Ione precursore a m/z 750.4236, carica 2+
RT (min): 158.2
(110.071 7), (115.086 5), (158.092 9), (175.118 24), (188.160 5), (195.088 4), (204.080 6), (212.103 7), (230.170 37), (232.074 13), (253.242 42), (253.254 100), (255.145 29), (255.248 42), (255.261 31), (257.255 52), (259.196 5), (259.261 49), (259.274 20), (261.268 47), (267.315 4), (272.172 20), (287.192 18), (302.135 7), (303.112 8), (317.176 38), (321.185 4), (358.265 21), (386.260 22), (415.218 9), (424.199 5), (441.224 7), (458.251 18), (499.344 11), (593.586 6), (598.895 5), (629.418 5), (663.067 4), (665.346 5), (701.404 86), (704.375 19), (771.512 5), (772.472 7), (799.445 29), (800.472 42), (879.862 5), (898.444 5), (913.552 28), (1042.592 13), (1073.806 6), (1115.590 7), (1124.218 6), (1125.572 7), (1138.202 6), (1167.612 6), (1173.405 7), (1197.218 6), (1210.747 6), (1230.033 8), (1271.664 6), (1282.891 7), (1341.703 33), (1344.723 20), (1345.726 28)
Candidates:
1) (+229.16)-GVISDVLEWPR: 99%
Modifications: a TMT 6/10/11-plex tag on the N-terminus; Calculated mass: 1498.8347 Da; Precursor error: -1.3 ppm; Intensity explained: 39%; Cleavages seen: 9 of 10; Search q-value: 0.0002; Protein: acetyl-CoA carboxylase (MGAL_10B023808, A0A8B6GI21); Measured neutral mass: 1498.833 Da; Order not fixed by the main ion series: S4-D5
Labelled peaks:
  701.404 b5
  800.472 b6
  230.170 intact tag
  255.145 y2-NH3
  799.445 y6
  913.552 b7
  175.118 y1
  386.260 b2
  358.265 a2
  272.172 y2
  458.251 y3
  287.192 b1
  1042.592 b8
  499.344 b3
  158.092 y1-NH3
  415.218 VISD internal
  441.224 y3-NH3
  772.472 a6
  302.135 SDV internal
  259.196 a1

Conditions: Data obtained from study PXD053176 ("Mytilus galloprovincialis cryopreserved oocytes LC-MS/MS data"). In terms of species, the sample is from Mytilus galloprovincialis. Sample conditions: material: oocytes; multiplexed conditions: seawater control, DMSO 1.5 M, ethylene glycol 1.5 M, each cryoprotectant with flash freezing or monitored slow freezing; fraction: 5. Digestion enzyme: trypsin. Run on LTQ Orbitrap Elite.